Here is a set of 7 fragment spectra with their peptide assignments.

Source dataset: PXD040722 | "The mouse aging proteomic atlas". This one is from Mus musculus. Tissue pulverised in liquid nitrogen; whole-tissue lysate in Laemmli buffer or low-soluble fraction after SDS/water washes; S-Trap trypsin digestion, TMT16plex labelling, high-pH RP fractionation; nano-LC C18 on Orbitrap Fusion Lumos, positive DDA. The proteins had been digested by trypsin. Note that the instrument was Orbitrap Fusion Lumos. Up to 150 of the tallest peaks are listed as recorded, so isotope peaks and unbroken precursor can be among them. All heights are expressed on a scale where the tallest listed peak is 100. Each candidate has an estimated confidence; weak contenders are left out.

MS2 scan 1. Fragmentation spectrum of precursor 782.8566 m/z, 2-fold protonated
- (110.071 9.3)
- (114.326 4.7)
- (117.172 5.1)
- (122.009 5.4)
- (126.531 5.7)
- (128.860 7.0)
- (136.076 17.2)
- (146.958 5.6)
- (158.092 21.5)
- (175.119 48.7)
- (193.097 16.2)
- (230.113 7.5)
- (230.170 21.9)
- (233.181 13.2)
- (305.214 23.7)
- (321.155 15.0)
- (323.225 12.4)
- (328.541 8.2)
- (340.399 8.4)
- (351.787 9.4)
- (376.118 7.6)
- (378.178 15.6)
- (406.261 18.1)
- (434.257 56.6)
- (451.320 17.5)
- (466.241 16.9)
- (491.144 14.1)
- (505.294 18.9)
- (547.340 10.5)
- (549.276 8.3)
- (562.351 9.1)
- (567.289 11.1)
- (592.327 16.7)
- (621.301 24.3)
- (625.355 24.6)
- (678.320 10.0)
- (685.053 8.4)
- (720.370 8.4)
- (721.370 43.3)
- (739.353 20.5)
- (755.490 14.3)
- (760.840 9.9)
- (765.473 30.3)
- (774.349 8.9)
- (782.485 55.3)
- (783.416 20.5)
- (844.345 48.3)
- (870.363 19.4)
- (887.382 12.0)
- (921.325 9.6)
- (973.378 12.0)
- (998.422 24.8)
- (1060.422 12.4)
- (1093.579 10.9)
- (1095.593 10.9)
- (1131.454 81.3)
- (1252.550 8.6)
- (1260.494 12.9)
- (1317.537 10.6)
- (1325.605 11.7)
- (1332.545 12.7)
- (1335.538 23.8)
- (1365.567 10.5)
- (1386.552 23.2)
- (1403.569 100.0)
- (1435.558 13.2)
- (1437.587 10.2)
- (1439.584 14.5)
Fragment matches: 1131.454 = y10, 434.257 = b1, 175.119 = y1, 844.345 = y7, 721.370 = b4, 998.422 = b6, 305.214 = cleaved tag, 158.092 = y1-NH3, 870.363 = b5, 505.294 = b2, 406.261 = a1, 136.076 = imm Y, 466.241 = y4, 592.327 = b3, 378.178 = y3-NH3, 321.155 = y2-NH3, 1060.422 = y9, 973.378 = y8, 567.289 = y5, 678.320 = y6-NH3, 774.349 = prec-NH3++, 549.276 = y5-H2O, 230.113 = int QT
Candidates:
1. [+304.2071]-EASEC[+45.9877]QTAGYR [0.90]

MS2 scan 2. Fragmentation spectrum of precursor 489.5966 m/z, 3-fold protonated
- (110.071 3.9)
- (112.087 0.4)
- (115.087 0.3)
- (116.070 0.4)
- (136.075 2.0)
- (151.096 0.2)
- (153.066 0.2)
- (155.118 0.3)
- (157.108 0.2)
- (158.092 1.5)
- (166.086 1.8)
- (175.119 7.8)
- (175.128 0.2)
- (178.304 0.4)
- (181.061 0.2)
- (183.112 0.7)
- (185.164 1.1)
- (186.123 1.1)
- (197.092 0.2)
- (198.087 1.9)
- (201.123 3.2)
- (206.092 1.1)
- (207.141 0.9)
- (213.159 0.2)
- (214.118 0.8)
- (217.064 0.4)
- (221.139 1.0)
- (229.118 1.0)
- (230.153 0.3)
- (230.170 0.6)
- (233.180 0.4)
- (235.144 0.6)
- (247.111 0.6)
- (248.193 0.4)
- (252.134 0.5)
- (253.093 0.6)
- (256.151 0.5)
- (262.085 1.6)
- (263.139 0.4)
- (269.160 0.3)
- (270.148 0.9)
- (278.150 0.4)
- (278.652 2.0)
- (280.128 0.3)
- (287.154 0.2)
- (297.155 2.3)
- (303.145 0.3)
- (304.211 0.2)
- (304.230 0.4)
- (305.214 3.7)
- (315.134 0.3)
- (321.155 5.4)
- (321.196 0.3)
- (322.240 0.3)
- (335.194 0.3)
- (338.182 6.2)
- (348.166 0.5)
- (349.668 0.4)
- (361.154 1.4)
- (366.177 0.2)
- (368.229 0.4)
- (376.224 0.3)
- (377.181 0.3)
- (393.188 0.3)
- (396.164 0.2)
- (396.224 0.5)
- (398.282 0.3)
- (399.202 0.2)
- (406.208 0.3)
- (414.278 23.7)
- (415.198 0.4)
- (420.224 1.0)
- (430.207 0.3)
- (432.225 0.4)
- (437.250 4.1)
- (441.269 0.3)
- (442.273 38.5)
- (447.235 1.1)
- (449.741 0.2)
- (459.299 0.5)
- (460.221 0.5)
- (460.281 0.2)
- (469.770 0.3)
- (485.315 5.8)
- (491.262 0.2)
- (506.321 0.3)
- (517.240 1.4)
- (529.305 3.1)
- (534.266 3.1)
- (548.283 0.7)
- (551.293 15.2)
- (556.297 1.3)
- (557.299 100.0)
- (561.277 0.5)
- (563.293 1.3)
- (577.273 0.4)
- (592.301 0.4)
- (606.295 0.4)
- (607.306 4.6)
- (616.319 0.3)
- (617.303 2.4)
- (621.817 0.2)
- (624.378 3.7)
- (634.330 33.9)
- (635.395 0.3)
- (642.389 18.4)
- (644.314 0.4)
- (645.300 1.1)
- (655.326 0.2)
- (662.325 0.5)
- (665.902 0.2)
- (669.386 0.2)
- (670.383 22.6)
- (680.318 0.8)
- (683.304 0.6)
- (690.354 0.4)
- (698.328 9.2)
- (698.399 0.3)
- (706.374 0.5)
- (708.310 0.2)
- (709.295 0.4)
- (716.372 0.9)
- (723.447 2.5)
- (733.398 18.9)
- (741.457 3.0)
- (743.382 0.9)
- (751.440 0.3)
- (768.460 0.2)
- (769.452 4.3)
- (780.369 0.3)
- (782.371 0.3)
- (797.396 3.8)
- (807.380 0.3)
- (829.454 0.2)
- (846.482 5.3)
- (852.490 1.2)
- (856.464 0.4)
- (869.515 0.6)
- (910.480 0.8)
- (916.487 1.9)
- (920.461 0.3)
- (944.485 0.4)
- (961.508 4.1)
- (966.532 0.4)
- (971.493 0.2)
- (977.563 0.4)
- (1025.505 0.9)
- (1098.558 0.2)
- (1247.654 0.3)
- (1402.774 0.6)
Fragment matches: 557.299 = b2, 442.273 = b1, 634.330 = y5-CH4SO, 414.278 = a1, 670.383 = b3, 733.398 = y6-CH4SO, 642.389 = a3, 551.293 = y4, 698.328 = y5, 175.119 = y1, 338.182 = y2, 321.155 = y2-NH3, 846.482 = y7-CH4SO, 769.452 = b4, 437.250 = y3, 961.508 = y8-CH4SO, 110.071 = imm H, 797.396 = y6, 305.214 = cleaved tag, 201.123 = int DL-CO, 529.305 = a2, 534.266 = y4-NH3, 741.457 = a4, 136.075 = imm Y, 916.487 = b5, 262.085 = int M(ox)N, 158.092 = y1-NH3, 361.154 = int VM(ox)N, 556.297 = b7-H2O++, 852.490 = b5-CH4SO, 447.235 = y7-NH3++, 186.123 = int NV-CO, 185.164 = int LV-CO, 229.118 = int DL, 420.224 = y3-NH3, 1025.505 = y8, 270.148 = b2-H2O++, 214.118 = int NV, 910.480 = y7, 247.111 = int VM(ox), 235.144 = int VY-CO, 460.221 = int VM(ox)NV, 263.139 = int VY, 966.532 = b6-CH4SO, 349.668 = y5++, 112.087 = imm R-NH3, 377.181 = int NVY, 376.224 = b4-H2O++, 751.440 = b4-H2O, 780.369 = y6-NH3, 213.159 = int LV, 157.108 = y1-H2O, 399.202 = y6++, 449.741 = b5-H2O++
Candidates:
1. (tmtpro)-HDLVM(ox)NVYR [0.99]
Chemical formula: C58[13C]7H104N16[15N]2O18S; Monoisotopic mass: 1465.7672 Da; Bond coverage: 8 of 8

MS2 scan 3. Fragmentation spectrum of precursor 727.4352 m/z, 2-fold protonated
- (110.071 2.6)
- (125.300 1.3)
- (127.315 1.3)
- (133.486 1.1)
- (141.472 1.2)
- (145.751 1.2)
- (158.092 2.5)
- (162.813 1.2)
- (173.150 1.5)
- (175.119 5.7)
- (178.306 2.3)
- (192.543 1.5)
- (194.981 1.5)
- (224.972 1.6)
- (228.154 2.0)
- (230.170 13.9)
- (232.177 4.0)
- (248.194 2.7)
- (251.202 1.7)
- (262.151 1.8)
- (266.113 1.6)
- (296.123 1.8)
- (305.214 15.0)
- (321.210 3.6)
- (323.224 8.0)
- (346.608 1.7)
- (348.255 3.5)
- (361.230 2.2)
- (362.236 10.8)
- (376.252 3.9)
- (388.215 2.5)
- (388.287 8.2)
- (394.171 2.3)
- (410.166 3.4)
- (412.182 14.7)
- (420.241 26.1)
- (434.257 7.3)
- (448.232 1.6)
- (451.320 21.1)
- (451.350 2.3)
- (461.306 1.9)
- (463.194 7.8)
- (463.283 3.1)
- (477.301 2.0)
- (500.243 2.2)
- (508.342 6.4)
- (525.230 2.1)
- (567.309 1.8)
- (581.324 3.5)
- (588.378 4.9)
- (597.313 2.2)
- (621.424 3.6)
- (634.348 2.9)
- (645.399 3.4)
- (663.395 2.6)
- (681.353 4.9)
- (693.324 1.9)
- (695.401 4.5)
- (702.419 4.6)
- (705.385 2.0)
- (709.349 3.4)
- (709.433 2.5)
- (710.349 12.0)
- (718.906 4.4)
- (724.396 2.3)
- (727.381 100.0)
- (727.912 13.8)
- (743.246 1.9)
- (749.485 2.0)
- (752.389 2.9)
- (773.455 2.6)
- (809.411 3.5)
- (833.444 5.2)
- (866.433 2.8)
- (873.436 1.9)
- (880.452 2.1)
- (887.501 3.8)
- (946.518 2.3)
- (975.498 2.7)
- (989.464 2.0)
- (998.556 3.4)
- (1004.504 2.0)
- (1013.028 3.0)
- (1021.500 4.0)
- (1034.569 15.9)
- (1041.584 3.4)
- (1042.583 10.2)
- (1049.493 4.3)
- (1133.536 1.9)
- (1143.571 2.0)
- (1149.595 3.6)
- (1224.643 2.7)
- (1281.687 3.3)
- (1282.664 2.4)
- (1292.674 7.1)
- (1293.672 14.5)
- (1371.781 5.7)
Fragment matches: 451.320 = y1, 305.214 = cleaved tag, 508.342 = y2, 833.444 = b6, 376.252 = b1, 621.424 = y3, 348.255 = a1, 463.283 = b2, 634.348 = b4, 705.385 = b5, 749.485 = y4
Candidates:
1. (tmtpro)-ASGNAQIGK(tmtpro) [0.90]
Chemical formula: C50[13C]14H110N14[15N]4O19; Monoisotopic mass: 1452.8546 Da; Bond coverage: 7 of 8

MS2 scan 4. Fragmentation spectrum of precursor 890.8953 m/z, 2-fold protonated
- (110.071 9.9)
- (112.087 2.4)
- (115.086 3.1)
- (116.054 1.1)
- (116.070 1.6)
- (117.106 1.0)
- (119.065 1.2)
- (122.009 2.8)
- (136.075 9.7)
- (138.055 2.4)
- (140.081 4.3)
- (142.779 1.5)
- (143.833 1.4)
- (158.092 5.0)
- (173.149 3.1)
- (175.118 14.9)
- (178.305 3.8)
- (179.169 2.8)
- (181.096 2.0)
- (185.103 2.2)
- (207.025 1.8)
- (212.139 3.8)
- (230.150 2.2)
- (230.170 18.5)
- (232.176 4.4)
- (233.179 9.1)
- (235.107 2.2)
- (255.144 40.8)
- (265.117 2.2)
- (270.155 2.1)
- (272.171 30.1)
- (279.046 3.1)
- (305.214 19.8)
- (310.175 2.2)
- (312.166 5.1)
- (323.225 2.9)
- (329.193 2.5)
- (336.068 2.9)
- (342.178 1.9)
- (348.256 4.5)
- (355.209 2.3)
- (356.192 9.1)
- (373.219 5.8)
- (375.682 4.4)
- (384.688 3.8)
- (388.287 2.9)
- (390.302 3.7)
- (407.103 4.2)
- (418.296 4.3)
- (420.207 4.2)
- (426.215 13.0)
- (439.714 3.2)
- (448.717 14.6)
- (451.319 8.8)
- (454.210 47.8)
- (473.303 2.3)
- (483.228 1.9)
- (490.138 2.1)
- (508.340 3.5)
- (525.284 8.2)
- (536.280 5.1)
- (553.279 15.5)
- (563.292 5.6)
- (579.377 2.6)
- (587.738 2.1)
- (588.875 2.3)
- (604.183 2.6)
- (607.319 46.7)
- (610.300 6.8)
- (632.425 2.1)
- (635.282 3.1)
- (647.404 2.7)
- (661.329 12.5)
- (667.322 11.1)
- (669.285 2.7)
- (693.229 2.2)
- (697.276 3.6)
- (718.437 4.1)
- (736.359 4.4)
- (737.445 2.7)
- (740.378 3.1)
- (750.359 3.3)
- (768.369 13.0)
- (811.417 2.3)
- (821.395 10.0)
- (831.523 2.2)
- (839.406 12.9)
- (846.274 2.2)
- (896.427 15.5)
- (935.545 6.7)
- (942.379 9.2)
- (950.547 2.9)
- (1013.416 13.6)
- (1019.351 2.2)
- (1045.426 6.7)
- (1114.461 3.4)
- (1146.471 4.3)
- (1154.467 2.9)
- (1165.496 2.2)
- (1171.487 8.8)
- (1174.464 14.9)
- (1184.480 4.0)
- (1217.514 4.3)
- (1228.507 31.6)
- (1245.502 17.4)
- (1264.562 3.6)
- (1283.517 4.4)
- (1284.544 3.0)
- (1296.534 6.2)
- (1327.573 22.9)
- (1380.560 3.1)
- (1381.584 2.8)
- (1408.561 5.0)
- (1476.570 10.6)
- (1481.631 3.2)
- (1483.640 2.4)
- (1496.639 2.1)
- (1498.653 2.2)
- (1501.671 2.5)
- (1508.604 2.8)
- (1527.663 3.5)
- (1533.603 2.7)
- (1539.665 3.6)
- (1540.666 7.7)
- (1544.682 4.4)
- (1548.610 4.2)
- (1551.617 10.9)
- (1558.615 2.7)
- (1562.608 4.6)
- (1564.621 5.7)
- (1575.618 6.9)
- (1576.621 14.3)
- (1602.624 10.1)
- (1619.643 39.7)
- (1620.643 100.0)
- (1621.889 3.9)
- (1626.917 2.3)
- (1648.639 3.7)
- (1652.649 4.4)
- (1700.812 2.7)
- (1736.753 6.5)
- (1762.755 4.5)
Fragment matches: 454.210 = b1, 607.319 = y5, 255.144 = y2-NH3, 1228.507 = y12, 272.171 = y2, 1327.573 = y13, 305.214 = cleaved tag, 1245.502 = b10, 896.427 = b7, 553.279 = b2, 175.118 = y1, 1174.464 = b9, 1013.416 = y9, 426.215 = a1, 768.369 = b5, 839.406 = b6, 667.322 = b4, 821.395 = b6-H2O, 136.075 = imm Y, 942.379 = y8, 356.192 = y3-NH3, 1171.487 = y11, 525.284 = a2, 610.300 = b3, 1045.426 = b8, 373.219 = y3, 536.280 = y4, 1408.561 = b11, 158.092 = y1-NH3, 736.359 = y6, 1146.471 = a9, 1217.514 = a10, 407.103 = int AGC[+45.9877]E, 1114.461 = y10, 750.359 = b5-H2O, 740.378 = a5, 279.046 = int C[+45.9877]E, 336.068 = int GC[+45.9877]E, 1154.467 = y11-NH3, 112.087 = imm R-NH3, 355.209 = y3-H2O, 265.117 = int YT, 235.107 = int AY, 207.025 = int GC[+45.9877]
Candidates:
1. [+304.2071]-C[+45.9877]VGGTAGC[+45.9877]EAYTPR [0.90]

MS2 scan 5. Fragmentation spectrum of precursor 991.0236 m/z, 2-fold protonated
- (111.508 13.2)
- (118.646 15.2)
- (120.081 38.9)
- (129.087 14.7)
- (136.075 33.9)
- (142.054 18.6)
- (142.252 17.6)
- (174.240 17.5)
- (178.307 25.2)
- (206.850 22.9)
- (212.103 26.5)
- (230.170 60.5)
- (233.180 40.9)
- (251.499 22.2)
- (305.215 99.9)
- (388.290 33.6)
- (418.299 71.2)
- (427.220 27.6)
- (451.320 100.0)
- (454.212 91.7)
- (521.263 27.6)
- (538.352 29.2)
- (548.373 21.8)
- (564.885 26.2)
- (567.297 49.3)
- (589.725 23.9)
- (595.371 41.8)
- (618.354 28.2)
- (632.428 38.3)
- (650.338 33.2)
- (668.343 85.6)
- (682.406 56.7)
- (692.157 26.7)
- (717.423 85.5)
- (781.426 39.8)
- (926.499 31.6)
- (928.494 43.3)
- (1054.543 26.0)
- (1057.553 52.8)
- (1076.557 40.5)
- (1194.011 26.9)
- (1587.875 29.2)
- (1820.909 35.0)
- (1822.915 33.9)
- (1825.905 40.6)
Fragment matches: 451.320 = y1, 305.215 = cleaved tag, 454.212 = b1, 668.343 = b3, 682.406 = y4, 567.297 = b2, 928.494 = b5, 595.371 = y3, 781.426 = b4, 120.081 = imm F, 650.338 = b3-H2O, 538.352 = y2
Candidates:
1. [+304.2071]-C[+45.9877]LTLFQNESGSK[+304.2071] [0.90]

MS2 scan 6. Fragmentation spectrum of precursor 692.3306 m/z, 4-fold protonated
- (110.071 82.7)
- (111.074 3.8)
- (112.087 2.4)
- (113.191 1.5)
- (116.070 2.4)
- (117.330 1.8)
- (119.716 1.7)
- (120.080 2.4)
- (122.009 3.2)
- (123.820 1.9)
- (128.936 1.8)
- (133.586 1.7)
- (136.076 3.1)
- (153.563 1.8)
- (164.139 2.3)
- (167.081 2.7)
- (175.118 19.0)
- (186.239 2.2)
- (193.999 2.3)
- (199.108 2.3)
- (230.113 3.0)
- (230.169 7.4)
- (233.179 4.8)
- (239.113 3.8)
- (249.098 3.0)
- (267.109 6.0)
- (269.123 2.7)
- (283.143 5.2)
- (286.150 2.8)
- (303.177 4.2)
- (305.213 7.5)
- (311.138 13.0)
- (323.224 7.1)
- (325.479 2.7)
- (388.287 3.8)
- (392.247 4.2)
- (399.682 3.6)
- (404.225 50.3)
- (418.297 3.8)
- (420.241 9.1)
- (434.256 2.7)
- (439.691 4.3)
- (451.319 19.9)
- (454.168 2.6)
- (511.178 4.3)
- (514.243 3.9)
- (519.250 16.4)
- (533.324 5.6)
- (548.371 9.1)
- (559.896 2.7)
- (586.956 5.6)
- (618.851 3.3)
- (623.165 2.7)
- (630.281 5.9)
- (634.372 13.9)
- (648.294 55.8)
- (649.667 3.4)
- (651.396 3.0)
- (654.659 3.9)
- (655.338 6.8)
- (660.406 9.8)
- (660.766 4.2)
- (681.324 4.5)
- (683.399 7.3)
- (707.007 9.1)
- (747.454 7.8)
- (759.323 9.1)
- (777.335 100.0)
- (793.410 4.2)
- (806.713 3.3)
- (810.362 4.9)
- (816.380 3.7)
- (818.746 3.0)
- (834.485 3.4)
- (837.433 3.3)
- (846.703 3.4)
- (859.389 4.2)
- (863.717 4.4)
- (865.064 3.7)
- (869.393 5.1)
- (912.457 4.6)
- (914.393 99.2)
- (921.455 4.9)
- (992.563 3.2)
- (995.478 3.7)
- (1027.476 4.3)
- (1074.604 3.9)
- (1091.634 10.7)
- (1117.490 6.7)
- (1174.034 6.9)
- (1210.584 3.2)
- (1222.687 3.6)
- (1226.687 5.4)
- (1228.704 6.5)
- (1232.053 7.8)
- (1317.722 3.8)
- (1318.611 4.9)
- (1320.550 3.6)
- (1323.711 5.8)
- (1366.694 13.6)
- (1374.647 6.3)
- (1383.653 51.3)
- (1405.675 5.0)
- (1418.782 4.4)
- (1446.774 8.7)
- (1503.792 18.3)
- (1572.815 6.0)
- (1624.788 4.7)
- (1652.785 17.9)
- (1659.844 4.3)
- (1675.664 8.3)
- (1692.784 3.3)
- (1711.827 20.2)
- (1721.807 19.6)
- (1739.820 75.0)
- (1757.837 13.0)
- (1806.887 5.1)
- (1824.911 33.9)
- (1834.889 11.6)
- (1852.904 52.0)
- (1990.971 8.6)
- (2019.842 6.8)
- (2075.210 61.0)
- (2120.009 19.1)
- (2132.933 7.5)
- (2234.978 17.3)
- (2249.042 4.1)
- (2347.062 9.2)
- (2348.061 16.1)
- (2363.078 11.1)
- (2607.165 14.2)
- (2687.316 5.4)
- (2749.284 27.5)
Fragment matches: 777.335 = y6, 914.393 = y7, 110.071 = imm H, 1739.820 = b13, 648.294 = y5, 1852.904 = b14, 1383.653 = prec++, 404.225 = y3, 1824.911 = a14, 1711.827 = a13, 1721.807 = b13-H2O, 175.118 = y1, 1503.792 = b11, 1652.785 = b12, 519.250 = y4, 2348.061 = y20 isotope, 634.372 = b3, 1834.889 = b14-H2O, 2363.078 = b18, 1091.634 = b7, 2347.062 = y20, 420.241 = b1, 707.007 = b16+++, 759.323 = y6-H2O, 1446.774 = b10, 1675.664 = y14, 747.454 = b4, 305.213 = cleaved tag, 2132.933 = y18, 1174.034 = y20++, 2019.842 = y17, 1117.490 = y19++, 267.109 = int HE, 630.281 = y5-H2O, 533.324 = b2, 1624.788 = a12, 1418.782 = a10, 511.178 = int HEED, 1027.476 = y8, 660.766 = y11++, 392.247 = a1, 303.177 = y2, 514.243 = y8++, 1074.604 = b7-NH3, 239.113 = int HE-CO, 1317.722 = b9, 111.074 = imm H isotope, 995.478 = b15++, 834.485 = b5, 230.113 = int TQ, 249.098 = int HE-H2O, 286.150 = y2-NH3, 112.087 = imm R-NH3
Candidates:
1. [+304.2071]-DLTLSTRPEEGC[+45.9877]SLHEEDTQR [0.90]

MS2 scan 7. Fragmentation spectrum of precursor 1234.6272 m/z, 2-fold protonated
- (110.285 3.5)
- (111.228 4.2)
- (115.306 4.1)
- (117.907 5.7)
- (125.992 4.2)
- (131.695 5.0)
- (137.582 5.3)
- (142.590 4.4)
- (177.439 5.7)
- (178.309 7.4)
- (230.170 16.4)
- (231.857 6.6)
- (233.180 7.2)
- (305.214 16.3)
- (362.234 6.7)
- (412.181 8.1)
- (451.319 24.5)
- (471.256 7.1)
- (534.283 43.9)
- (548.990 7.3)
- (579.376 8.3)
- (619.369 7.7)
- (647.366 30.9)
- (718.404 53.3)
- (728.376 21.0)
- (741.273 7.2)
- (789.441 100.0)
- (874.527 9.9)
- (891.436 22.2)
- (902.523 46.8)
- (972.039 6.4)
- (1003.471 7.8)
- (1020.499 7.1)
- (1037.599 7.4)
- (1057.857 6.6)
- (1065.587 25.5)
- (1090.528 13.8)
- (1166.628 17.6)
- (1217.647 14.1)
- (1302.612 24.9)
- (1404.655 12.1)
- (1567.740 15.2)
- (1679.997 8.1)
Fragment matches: 789.441 = b6, 718.404 = b5, 902.523 = b7, 534.283 = b3, 647.366 = b4, 1065.587 = b8, 1302.612 = y8, 451.319 = y1, 891.436 = y4, 728.376 = y3, 1166.628 = b9, 305.214 = cleaved tag, 1090.528 = y6, 874.527 = a7, 579.376 = y2, 412.181 = int PDAQ, 619.369 = a4, 362.234 = b1
Candidates:
1. [+304.2071]-GGDLAAIYTPDAQYC[+45.9877]QK[+304.2071] [0.90]